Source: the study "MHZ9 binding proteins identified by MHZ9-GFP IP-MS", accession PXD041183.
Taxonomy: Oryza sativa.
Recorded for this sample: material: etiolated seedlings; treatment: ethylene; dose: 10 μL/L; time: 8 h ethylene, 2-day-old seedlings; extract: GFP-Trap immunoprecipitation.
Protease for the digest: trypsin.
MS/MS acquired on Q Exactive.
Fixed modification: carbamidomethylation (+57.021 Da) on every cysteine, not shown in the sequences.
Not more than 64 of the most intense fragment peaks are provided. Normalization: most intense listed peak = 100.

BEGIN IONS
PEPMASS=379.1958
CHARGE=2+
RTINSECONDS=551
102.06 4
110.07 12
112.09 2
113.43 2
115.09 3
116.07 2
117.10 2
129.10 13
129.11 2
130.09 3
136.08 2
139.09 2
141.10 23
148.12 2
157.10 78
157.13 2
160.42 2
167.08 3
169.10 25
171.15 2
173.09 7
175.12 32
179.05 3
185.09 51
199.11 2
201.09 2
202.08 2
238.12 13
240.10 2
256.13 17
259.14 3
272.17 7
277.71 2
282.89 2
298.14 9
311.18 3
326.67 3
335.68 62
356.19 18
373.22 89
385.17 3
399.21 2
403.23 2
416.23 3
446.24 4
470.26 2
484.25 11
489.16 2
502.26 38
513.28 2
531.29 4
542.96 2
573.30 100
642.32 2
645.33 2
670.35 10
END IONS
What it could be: {"SPAEPTR": 0.98}
Modified residues: none; Elemental formula: C31H52N10O12; Share of listed intensity explained: 86%; Bond coverage: 5 of 6; Source protein: 14-3-3-like protein GF14-D (GF14D, Q2R2W2); Position in protein: 2-8; Species: Oryza sativa; Stretches of unproven order: P5-T6
Peaks accounted for:
y1 175.12
y3 373.22
y4 502.26
y5 573.30
y6 670.35
y6²⁺ 335.68
b2 185.09
b3 256.13
b4 385.17
y2-NH3 259.14
y3-NH3 356.19
y4-H2O 484.25
y6-H2O²⁺ 326.67
b2-H2O 167.08
b3-H2O 238.12
a2 157.10
internal PA-CO 141.10
internal PA 169.10
internal AE-CO 173.09
internal PT 199.11
internal AE 201.09
internal PAE 298.14
immonium E 102.06
immonium R-NH3 112.09